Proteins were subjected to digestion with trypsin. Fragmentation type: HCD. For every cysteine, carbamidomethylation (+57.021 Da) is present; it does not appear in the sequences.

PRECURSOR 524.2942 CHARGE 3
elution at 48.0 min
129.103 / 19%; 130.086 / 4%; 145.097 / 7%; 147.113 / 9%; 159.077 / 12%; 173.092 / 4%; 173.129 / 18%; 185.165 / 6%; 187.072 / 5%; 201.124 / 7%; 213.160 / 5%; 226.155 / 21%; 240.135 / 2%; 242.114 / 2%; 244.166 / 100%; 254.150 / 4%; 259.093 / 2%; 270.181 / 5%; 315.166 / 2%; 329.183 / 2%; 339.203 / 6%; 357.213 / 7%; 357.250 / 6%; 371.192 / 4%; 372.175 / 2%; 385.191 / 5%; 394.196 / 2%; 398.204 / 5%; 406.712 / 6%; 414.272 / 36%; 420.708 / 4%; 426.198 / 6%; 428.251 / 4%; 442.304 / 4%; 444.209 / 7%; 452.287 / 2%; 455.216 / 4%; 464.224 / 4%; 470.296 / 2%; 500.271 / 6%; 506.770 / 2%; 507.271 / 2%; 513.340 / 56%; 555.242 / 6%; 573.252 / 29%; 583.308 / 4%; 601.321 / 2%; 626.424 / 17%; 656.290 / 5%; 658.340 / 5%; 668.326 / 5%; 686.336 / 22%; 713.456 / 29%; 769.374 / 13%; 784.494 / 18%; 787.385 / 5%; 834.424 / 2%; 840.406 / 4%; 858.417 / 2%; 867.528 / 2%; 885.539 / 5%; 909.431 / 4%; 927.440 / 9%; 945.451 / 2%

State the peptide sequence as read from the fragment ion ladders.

In neutral form, the 3+ precursor at m/z 524.2942 has a mass of 1569.861 Da.

Starting from water plus a proton (19.018), the y series reads from the C-terminus:
y1 147.113: +128.095 = K
y2 244.166: +97.053 = P
y3 357.250: +113.084 = L/I
y4 414.272: +57.022 = G
y5 513.340: +99.068 = V
y6 626.424: +113.084 = L/I
y7 713.456: +87.032 = S
y8 784.494: +71.038 = A
y9 885.539: +101.045 = T
Whole peptide (MH+) minus the last y ion: 685.33 = an unread stretch

b-ion ladder, read starting at the N-terminus, from a single proton (1.007):
b(n) 187.072: +186.065 = a gap (could be W, or A + D, or E + G, in either order)
b(n) 315.166: +128.094 = K
b(n) 444.209: +129.043 = E
b(n) 573.252: +129.043 = E
b(n) 686.336: +113.084 = L/I
b(n) 787.385: +101.049 = T
b(n) 858.417: +71.032 = A
b(n) 945.451: +87.034 = S

What the steps support is <gap 186.065>KEELTASLVGLPK; they leave the rest open. L stands for leucine or isoleucine, which have the same mass.

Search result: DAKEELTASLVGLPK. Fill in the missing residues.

186.065 Da is DA, whose residues add up to 186.064.
Peptide mass: 1569.861 Da (calculated).

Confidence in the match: 99%
Labelled peaks:
  244.166 y2
  513.340 y5
  414.272 y4
  713.456 y7
  573.252 b5
  686.336 b6
  226.155 y2-18
  129.103 y1-18
  173.129 internal-SL-28
  784.494 y8
  626.424 y6
  769.374 b7-18
  159.077 a2
  147.113 y1
  927.440 b9-18
  357.213 internal-SLVG
  201.124 internal-SL
  145.097 internal-TA-28
  444.209 b4
  500.271 internal-KEEL
  357.250 y3
  555.242 b5-18
  185.165 internal-LV-28
  426.198 b4-18
  187.072 b2
  213.160 internal-LV
  658.340 a6
  668.326 b6-18
  385.191 b7-18(2+)
  885.539 y9
  270.181 internal-LVG
  787.385 b7
  173.092 internal-TA
  464.224 b9-18(2+)
  840.406 b8-18
  130.086 y1-17
  420.708 b8-18(2+)
  858.417 b8
  394.196 b7(2+)
  329.183 internal-AKE
  259.093 internal-EE
  315.166 b3
  945.451 b9
  372.175 internal-EEL
  867.528 y9-18